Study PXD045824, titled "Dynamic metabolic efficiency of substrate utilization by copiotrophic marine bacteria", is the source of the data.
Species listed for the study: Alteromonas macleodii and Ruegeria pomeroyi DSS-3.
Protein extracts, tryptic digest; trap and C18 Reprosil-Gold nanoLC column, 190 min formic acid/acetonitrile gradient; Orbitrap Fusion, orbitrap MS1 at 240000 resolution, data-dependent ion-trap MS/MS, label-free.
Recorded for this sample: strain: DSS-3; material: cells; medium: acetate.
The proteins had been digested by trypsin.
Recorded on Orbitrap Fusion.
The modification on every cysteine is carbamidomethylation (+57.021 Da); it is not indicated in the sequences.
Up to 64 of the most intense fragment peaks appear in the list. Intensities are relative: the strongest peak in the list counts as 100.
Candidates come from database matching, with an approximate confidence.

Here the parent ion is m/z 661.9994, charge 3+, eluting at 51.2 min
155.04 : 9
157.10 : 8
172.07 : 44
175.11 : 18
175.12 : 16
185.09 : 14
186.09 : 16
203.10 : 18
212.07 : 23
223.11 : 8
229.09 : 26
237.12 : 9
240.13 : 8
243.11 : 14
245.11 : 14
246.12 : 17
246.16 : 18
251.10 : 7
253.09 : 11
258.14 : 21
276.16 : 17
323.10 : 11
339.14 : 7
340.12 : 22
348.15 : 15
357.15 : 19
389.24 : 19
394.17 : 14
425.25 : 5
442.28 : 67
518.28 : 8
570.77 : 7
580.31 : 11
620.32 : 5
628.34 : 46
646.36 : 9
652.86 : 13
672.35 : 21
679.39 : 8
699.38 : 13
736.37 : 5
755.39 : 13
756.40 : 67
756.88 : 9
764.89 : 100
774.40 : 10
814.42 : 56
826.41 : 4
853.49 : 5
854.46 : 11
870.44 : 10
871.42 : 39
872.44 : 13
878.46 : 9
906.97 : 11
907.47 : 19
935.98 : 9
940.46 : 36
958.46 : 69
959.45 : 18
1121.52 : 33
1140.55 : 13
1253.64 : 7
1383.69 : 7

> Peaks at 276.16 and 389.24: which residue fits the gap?
The spacing comes out at 113.08. That corresponds to leucine or isoleucine (L/I), residue mass 113.08.

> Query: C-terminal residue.
That is lysine (K).

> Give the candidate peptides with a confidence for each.
NGGQVGQGQRLDQQELEK [99%]

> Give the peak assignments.
764.89 [y13^2] | 756.40 [y6-H2O] | 814.42 [y14^2] | 628.34 [y5-H2O] | 172.07 [b2] | 871.42 [y7-H2O] | 229.09 [b3] | 212.07 [b3-NH3] | 340.12 [b4-NH3] | 258.14 [y2-H2O] | 672.35 [y11^2] | 389.24 [y3] | 357.15 [b4] | 276.16 [y2] | 186.09 [int GQ] | 243.11 [int GGQ] | 906.97 [y16^2] | 774.40 [y6] | 155.04 [b2-NH3] | 878.46 [y15^2] | 518.28 [y4] | 157.10 [int VG] | 339.14 [b4-H2O] | 736.37 [y12^2]
Probable second peptide in the scan: TTYSDGAGEPGLR/2 at m/z 662.31, with 175.12 [y1] | 203.10 [b2] | 442.28 [y4] | 699.38 [y7] | 958.46 [y10] | 1121.52 [y11]